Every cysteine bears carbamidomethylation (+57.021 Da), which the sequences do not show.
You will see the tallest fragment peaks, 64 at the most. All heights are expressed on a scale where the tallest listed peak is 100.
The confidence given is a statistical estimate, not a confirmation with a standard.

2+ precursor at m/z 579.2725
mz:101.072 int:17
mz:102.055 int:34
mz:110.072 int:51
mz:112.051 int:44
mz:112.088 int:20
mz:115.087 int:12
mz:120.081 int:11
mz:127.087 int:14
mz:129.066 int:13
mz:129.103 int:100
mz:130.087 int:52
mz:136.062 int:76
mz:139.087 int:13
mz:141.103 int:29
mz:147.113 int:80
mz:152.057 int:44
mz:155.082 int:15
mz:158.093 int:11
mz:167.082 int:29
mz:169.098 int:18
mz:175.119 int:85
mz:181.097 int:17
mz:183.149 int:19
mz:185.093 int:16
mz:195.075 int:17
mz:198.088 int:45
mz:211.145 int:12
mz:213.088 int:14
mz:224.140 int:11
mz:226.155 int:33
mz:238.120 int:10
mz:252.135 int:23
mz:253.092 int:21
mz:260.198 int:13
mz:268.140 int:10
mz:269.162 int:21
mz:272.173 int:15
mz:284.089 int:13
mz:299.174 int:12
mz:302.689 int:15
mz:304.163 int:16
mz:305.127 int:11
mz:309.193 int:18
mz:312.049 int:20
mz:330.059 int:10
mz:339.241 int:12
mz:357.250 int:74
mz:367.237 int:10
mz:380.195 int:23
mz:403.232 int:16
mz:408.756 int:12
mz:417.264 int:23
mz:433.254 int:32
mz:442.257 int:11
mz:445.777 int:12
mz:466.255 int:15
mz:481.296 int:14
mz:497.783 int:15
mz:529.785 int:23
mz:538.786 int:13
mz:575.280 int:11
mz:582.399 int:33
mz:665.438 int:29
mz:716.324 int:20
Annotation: 147.11 y1, 260.20 y2, 357.25 y3, 582.40 y5, 129.07 b2, 129.10 y1-H2O, 130.09 y1-NH3, 339.24 y3-H2O, 665.44 y6-H3PO4, 466.26 y8-H3PO4 2+, 198.09 b3-H3PO4, 101.07 a2
ID: AGS(ph)VT(ph)PKPLK 99%
Modifications: phosphorylation on S3 and phosphorylation on T5
Formula: C45H82N12O19P2
Matched intensity: 31%
Cleavages seen: 5 of 9
Observed mass: 1156.530 Da
Order not shown by the fragments: A1-G2, S3-T5, P6-K7

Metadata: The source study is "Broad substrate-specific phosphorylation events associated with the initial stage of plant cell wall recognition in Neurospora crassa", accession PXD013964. Source organism: Neurospora crassa. Experimental condition: strain: FGSC 2489; genotype: wild type; medium: Vogel's salts, pre-grown on 2% sucrose; treatment: D-glucose; dose: 2 mM; time: 2 minute; extract: IMAC phosphopeptide enrichment. Acquired on Q Exactive.